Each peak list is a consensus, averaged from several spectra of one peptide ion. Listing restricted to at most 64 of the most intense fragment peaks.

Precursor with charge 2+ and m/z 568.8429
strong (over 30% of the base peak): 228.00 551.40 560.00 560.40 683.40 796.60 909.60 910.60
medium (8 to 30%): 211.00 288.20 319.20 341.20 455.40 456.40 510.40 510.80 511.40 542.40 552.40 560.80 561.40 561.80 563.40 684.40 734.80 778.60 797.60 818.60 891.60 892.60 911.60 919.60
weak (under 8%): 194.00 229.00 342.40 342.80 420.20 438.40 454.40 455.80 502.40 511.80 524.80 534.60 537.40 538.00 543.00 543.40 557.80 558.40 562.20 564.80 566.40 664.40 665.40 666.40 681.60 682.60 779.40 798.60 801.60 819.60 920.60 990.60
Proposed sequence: VQILNIHTAK
P(correct): 99%
Elemental formula: C51H89N15O14
Calculated mass: 1135.6713 Da
Share of listed intensity explained: 63%
Backbone bonds with an ion: 7 of 9
Residues the ladder does not order: V1-Q2, N5-I6
Labelled peaks: 319.20 (y3), 456.40 (y4), 683.40 (y6), 796.60 (y7), 909.60 (y8), 455.40 (y8^2), 228.00 (b2), 341.20 (b3), 454.40 (b4), 681.60 (b6), 818.60 (b7), 919.60 (b8), 990.60 (b9), 438.40 (y4-H2O), 665.40 (y6-H2O), 211.00 (b2-NH3), 664.40 (b6-NH3), 801.60 (b7-NH3), 551.40 (b5-NH3 or y5-H2O), 891.60 (y8-H2O or a8), 560.00 (prec-H2O^2), 684.40 (y6 iso1), 797.60 (y7 iso1), 819.60 (b7 iso1), 910.60 (y8 iso1), 920.60 (b8 iso1)

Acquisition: The material is from Danio rerio. MS/MS fragmentation: CID. Fragment m/z values are accurate only to about 0.5.